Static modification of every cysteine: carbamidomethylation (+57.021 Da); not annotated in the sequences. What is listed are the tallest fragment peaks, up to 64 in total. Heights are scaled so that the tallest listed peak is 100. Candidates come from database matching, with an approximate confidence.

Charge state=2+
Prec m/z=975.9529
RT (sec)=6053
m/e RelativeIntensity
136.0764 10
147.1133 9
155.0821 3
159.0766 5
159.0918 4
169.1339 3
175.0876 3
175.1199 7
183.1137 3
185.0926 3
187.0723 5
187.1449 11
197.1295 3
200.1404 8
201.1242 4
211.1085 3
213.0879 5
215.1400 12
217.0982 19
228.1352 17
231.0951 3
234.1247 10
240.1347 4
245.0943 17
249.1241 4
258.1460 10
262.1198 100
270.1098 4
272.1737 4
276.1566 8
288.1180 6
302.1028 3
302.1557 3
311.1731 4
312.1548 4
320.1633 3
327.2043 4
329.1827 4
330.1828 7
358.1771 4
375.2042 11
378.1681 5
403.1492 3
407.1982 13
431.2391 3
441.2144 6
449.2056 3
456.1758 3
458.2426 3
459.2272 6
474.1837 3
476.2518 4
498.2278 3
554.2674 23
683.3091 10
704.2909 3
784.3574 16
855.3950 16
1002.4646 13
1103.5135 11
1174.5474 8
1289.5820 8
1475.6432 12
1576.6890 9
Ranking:
* FNLTGEDATFATEFMEK, 90%
Molecular formula: C87H127N19O30S
Mass error: +10.0 ppm
Bonds covered: 14 of 16
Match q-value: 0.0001
Peaks accounted for: b(2) = 262.1198; y(4) = 554.2674; NL internal = 228.1352; b(2)-NH3 = 245.0943; y(6) = 784.3574; y(7) = 855.3950; y(3) = 407.1982; y(8) = 1002.4646; y(13) = 1475.6432; LT internal = 215.1400; LT-CO internal = 187.1449; b(3) = 375.2042; y(9) = 1103.5135; a(2) = 234.1247; y(5) = 683.3091; y(2)-H2O = 258.1460; y(1) = 147.1133; y(14) = 1576.6890; y(11) = 1289.5820; y(2) = 276.1566; NL-CO internal = 200.1404; y(10) = 1174.5474; TGE internal = 288.1180; b(4)-NH3 = 459.2272; GE internal = 187.0723; TG internal = 159.0766; TEF internal = 378.1681; NLT-H2O internal = 311.1731; TGE-H2O internal = 270.1098; b(3)-NH3 = 358.1771; TF internal = 249.1241; b(4) = 476.2518; NLT internal = 329.1827; ATF internal = 320.1633; FATE internal = 449.2056; TGED internal = 403.1492; LT-H2O internal = 197.1295; b(4)-H2O = 458.2426

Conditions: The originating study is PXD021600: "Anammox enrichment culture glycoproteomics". Species listed for the study: Candidatus Kuenenia stuttgartensis and Candidatus Brocadia sapporoensis. The sample: material: enrichment culture biomass. Digestion protease: trypsin. Acquisition: HCD on Q Exactive.